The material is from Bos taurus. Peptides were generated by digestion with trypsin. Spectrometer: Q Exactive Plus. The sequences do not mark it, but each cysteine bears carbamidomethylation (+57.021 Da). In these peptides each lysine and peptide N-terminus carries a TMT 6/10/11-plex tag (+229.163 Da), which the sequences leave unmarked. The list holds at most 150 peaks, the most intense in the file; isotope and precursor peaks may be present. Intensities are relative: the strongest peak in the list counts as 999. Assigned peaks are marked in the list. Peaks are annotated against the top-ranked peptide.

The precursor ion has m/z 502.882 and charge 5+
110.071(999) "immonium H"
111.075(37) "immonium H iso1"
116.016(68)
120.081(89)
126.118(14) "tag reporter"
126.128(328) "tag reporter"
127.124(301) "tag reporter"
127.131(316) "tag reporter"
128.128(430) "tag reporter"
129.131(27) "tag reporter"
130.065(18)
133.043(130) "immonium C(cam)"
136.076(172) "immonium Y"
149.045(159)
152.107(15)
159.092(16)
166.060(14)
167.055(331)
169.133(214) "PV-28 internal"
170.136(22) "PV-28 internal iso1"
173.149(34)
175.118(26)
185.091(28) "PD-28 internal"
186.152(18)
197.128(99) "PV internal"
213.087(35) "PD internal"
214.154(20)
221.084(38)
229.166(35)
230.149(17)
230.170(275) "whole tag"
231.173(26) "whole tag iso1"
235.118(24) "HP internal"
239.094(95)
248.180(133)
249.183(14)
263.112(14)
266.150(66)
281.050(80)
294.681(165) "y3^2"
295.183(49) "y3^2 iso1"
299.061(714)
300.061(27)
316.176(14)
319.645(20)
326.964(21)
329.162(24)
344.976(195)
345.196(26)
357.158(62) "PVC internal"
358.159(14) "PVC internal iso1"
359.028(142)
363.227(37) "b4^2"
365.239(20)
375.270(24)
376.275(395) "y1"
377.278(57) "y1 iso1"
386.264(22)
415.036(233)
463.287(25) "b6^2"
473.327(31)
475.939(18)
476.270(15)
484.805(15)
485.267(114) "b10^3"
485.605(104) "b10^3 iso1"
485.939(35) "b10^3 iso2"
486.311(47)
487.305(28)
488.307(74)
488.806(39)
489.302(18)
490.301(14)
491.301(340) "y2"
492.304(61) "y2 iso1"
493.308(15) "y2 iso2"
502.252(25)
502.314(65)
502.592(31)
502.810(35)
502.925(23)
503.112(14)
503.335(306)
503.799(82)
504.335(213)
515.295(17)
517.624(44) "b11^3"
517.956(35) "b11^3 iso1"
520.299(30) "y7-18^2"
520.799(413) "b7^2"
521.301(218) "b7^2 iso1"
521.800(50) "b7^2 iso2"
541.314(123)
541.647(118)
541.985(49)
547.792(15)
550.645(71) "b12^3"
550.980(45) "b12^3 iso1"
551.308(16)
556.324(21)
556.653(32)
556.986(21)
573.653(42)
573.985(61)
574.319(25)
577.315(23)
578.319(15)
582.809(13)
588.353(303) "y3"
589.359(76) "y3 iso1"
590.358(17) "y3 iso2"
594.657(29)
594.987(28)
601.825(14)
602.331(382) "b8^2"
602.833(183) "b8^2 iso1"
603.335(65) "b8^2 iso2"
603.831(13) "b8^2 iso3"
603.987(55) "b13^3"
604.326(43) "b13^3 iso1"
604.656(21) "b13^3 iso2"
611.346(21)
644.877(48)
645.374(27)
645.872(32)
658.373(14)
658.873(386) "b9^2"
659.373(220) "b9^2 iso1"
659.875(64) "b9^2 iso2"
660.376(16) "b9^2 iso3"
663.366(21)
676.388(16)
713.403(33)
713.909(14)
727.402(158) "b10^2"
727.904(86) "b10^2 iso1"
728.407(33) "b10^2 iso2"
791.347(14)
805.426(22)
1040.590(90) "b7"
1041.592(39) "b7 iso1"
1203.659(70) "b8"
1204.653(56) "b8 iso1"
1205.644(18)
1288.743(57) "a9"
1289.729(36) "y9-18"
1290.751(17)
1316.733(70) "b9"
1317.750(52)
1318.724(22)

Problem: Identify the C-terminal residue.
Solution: That is lysine (K).

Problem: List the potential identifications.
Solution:
  RPIELSDYIHPVCLPDK, 99%

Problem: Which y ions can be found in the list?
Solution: y1, y2 and y3.

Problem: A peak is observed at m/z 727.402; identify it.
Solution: m/z 727.402 is identified as b10^2, representing the first 10 residues (RPIELSDYIH), charge 2+.